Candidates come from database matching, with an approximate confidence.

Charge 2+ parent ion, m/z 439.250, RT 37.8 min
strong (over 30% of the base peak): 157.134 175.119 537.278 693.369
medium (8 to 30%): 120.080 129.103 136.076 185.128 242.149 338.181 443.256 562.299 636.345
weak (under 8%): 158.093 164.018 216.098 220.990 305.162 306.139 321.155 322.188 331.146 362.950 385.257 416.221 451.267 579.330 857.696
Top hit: ALGVTNFR [very strong, 99%]
Bonds covered: 5 of 7 | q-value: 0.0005 | Protein match: Histidine--tRNA ligase (hisS, A0AA87NP12) | Location: 161-168 | Stretches of unproven order: A1-L2, T5-N6
Peak labels:
- y6+, 693.369
- a2+, 157.134
- y4+, 537.278
- y1+, 175.119
- immonium F, 120.080
- b2+, 185.128
- b3+, 242.149
- y5+, 636.345
- y6-H2O++, 338.181
- y1-NH3+, 158.093
- int. TN, 216.098
- y2+, 322.188
- y2-NH3+, 305.162

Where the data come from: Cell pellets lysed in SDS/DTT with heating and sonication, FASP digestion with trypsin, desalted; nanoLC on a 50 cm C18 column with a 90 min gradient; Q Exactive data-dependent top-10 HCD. The sample: material: cell pellet. Protease: trypsin. Instrument | Q Exactive.